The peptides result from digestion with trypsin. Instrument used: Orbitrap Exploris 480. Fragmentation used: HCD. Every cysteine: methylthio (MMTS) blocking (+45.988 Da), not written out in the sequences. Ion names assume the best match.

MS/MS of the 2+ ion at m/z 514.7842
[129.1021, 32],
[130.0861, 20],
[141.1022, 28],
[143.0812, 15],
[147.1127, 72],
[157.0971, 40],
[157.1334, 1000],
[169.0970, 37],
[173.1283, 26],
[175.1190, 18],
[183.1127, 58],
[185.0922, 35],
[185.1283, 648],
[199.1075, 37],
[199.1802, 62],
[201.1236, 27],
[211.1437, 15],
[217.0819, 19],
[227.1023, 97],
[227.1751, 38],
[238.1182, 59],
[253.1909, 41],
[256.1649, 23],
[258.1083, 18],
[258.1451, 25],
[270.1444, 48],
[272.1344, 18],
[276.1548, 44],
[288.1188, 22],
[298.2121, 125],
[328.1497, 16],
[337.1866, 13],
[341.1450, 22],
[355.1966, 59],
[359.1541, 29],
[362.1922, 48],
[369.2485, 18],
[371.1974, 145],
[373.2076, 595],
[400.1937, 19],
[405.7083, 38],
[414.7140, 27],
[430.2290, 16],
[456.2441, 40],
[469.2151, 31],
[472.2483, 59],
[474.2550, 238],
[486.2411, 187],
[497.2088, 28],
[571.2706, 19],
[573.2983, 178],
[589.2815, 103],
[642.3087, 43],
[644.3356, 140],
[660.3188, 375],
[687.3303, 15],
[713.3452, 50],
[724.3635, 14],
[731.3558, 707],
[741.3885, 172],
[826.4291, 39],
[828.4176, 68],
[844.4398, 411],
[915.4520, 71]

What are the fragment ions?
147.1127 [y1], 276.1548 [y2], 373.2076 [y3], 474.2550 [y4], 589.2815 [y5], 660.3188 [y6], 731.3558 [y7], 844.4398 [y8], 185.1283 [b2], 298.2121 [b3], 369.2485 [b4], 129.1021 [y1-H2O], 130.0861 [y1-NH3], 258.1451 [y2-H2O], 355.1966 [y3-H2O], 456.2441 [y4-H2O], 571.2706 [y5-H2O], 642.3087 [y6-H2O], 713.3452 [y7-H2O], 826.4291 [y8-H2O], 157.1334 [a2], 143.0812 [internal AA], 199.1075 [internal TP], 199.1802 [internal LL-CO], 217.0819 [internal DT], 227.1023 [internal PE], 227.1751 [internal LL], 256.1649 [internal LAA], 258.1083 [internal AAD], 288.1188 [internal ADT], 328.1497 [internal TPE], 359.1541 [internal AADT]

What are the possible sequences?
ALLAADTPEK
Conf.: confident, 99%